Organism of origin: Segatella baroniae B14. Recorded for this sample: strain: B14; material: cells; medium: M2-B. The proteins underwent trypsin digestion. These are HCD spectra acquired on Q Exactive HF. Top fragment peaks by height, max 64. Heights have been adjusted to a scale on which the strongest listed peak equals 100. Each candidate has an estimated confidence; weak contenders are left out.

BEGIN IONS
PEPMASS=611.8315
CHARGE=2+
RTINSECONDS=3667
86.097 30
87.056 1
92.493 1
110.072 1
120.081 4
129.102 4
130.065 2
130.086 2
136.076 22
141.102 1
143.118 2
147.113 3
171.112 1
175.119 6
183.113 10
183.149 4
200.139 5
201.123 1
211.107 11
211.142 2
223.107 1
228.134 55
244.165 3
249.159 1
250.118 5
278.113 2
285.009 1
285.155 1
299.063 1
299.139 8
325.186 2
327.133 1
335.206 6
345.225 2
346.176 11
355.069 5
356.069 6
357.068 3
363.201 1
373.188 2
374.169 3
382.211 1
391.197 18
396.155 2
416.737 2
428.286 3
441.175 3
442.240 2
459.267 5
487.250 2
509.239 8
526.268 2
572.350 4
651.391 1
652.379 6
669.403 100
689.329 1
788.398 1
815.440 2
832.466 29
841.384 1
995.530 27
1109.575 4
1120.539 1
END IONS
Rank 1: LNYYPINGLR 99%
Modified residues: none
Theoretical neutral mass: 1221.6506 Da
Precursor mass error: -1.8 ppm
Intensity explained: 81%
Protein match: Uncharacterized protein (PBR_1502, D8DTR8)
Protein positions: 244-253
Protein's organism: Segatella baroniae
Explained peaks: 86.097: immonium L/I, 87.056: immonium N, 136.076: immonium Y, 143.118: int(GL-CO), 171.112: int(GL), 175.119: y1, 183.149: int(PI-CO), 200.139: a2, 211.107: b2-NH3, 211.142: int(PI), 228.134: b2, 250.118: int(NY-CO), 278.113: int(NY), 285.155: int(ING), 299.139: int(YY-CO), 325.186: int(PIN), 327.133: int(YY), 335.206: y6^2, 345.225: y3, 363.201: a3, 373.188: b3-H2O, 374.169: b3-NH3, 391.197: b3, 416.737: y7^2, 441.175: int(NYY), 442.240: y4-NH3, 459.267: y4, 572.350: y5, 652.379: y6-NH3, 669.403: y6, 815.440: y7-NH3, 832.466: y7, 995.530: y8, 1109.575: y9